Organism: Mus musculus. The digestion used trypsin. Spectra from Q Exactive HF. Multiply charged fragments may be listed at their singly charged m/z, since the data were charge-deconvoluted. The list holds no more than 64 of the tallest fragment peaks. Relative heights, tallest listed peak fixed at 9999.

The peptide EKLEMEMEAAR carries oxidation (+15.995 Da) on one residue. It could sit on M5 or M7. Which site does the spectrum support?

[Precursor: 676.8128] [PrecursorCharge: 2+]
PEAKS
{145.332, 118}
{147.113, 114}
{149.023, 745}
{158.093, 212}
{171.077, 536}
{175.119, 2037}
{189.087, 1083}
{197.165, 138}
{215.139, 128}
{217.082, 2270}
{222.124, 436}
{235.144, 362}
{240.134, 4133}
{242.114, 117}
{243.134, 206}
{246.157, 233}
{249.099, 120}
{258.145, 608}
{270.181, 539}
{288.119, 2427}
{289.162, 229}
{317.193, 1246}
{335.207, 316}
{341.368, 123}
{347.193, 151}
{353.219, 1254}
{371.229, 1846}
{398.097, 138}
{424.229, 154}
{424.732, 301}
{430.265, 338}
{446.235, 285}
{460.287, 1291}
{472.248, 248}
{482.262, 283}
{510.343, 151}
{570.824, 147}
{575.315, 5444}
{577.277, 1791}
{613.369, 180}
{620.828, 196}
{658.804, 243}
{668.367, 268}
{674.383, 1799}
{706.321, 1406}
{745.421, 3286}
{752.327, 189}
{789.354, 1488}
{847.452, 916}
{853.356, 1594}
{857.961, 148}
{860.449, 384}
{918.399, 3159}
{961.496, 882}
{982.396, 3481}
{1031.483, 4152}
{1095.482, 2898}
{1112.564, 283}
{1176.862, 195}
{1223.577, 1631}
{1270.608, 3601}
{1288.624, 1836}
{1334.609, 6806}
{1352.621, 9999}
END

The modification is located at M5, i.e. EKLEM[+15.9949]EMEAAR. The signal assigned to y5 at 577.277 and y6 at 706.321 is compatible with M5 and not with M7.

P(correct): 99%
Fragment matches: 175.12: y1, 246.16: y2, 317.19: y3, 446.24: y4, 577.28: y5, 706.32: y6, 853.36: y7, 982.40: y8, 1095.48: y9, 1223.58: y10, 258.15: b2, 371.23: b3, 158.09: y1-NH3, 789.35: y7-CH4SO, 918.40: y8-CH4SO, 1031.48: y9-CH4SO, 240.13: b2-H2O, 353.22: b3-H2O, 482.26: b4-H2O, 1352.62: parent